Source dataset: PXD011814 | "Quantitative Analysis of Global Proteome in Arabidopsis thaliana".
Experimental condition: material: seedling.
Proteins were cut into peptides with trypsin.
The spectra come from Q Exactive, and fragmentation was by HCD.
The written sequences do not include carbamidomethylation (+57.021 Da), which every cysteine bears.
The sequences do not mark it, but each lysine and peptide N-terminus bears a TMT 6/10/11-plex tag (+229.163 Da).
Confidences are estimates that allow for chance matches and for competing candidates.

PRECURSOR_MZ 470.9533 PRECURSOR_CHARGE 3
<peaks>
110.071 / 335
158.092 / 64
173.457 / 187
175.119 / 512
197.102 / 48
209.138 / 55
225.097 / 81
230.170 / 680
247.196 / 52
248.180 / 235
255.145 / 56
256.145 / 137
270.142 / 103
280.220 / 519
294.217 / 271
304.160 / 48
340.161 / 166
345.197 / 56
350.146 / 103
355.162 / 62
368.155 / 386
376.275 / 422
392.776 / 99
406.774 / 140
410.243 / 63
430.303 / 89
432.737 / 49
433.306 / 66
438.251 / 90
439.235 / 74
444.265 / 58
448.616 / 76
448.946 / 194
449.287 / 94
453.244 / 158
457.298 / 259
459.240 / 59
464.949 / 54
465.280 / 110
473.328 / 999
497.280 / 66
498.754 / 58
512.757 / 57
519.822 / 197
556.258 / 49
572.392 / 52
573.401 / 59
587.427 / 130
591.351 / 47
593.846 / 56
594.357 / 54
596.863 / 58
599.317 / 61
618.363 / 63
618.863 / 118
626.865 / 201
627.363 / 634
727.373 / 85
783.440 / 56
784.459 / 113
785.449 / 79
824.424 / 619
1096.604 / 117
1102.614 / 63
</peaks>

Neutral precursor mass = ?
1409.838 Da. Working: subtract the proton mass 1.00728 from the m/z, then multiply by 3.

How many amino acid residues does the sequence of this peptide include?
It has 8 residues.

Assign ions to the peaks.
* 175.119 = y1+ +R
* 599.317 = y5+
* 727.373 = y6+ +Q
* 824.424 = y7+ +P
* 587.427 = b1+ +K
* 294.217 = b1++
* 406.774 = b3++ +PQ
* 519.822 = b5++ +EP
* 618.863 = b7++ +PT
* 158.092 = y1-NH3+
* 453.244 = y4-NH3+
* 464.949 = precursor-H2O+++
* 465.280 = precursor-NH3+++
* 355.162 = internal PQE
* 230.170 = whole tag

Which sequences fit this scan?
KPQEPPTR (very high, 99%)

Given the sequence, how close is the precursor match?
Calculation gives m/z 470.9538, hence an error of -1.1 ppm.

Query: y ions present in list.
y1, y5, y6 and y7.

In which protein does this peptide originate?
Translation initiation factor IF3-2, chloroplastic (IF3-2, O82234), residues 257 to 264 (shared; other genes: 3).